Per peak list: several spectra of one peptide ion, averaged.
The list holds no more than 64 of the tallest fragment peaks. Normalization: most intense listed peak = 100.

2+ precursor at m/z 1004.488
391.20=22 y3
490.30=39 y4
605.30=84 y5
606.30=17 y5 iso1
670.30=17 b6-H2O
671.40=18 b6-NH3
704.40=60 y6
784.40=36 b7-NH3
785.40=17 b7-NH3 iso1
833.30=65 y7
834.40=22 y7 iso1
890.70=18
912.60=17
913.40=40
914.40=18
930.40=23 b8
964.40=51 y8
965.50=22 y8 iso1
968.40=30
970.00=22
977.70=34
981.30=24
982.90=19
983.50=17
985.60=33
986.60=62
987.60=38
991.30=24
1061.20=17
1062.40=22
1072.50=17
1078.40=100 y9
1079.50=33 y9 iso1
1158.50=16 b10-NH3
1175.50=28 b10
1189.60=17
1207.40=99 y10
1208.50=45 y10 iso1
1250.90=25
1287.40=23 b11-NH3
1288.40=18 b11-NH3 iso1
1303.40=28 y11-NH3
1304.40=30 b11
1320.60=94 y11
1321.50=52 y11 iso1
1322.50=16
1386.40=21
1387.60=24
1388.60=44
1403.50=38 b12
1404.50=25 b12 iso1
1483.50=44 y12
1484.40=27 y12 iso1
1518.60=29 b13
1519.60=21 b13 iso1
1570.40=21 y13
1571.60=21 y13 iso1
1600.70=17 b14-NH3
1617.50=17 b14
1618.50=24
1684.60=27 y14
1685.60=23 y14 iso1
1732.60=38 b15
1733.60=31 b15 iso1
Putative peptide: PILNSYLENMEVDVDTR
Match probability: 99%
Formula: C86H138N22O31S; Monoisotopic mass: 2006.9619 Da; Share of listed intensity explained: 70%; Stretches of unproven order: P1-L3, T16-R17

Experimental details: The sample material stems from Rattus norvegicus. The technique used to fragment the peptides was CID. Expect fragment mass errors of up to 0.5 m/z.